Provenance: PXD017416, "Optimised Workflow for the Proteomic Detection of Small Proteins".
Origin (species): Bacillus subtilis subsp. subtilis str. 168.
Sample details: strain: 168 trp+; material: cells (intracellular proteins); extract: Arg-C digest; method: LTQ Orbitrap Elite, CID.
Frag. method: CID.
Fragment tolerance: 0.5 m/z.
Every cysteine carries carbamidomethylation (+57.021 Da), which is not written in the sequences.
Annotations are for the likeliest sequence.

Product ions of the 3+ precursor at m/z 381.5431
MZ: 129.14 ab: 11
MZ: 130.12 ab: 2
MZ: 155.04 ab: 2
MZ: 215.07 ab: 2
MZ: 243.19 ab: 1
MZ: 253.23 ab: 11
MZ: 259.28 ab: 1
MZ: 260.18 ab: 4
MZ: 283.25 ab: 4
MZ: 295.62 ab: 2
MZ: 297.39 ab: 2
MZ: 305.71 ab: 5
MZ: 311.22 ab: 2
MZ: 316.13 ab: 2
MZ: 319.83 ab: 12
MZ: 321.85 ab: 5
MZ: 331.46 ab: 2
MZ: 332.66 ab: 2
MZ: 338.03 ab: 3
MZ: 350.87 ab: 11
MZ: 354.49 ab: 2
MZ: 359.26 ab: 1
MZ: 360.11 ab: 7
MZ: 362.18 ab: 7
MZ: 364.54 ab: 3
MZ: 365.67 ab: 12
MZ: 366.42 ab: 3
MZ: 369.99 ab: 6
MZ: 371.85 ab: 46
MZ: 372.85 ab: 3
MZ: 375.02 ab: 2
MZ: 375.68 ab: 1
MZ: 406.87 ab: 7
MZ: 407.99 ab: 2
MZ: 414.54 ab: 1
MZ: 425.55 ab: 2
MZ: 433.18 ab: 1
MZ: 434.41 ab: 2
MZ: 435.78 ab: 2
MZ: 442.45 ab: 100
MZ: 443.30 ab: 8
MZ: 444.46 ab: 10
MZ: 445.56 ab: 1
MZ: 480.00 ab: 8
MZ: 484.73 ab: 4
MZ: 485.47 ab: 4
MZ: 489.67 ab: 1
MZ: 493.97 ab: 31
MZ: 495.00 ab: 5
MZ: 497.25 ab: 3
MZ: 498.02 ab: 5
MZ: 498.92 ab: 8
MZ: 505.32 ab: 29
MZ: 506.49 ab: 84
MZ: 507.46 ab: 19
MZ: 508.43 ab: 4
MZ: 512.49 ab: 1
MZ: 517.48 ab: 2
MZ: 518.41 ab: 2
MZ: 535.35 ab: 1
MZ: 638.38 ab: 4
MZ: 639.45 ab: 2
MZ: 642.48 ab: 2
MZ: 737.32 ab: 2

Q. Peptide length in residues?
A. Number of residues: 10.

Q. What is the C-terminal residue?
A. K, that is, lysine.

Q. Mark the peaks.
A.
m/z 129.14: y1-H2O
m/z 253.23: y4++
m/z 260.18: b2
m/z 319.83: b6++
m/z 321.85: y5++
m/z 406.87: y7++
m/z 442.45: y8++
m/z 498.92: b9++
m/z 505.32: y4
m/z 506.49: y9++
m/z 638.38: b6
m/z 639.45: b6 iso1

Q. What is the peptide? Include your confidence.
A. MKAGIHPNFK - 99%

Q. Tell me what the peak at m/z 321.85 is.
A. You are looking at y5++ at m/z 321.85, which corresponds to the last 5 residues (HPNFK), charge 2+.

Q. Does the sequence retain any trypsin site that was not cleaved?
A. The chain stayed uncut after K2, which makes 1.

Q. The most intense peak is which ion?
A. The identity of the m/z 442.45 peak is y8++: the last 8 residues (AGIHPNFK), charge 2+.

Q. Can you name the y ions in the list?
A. y4, y5, y7, y8 and y9.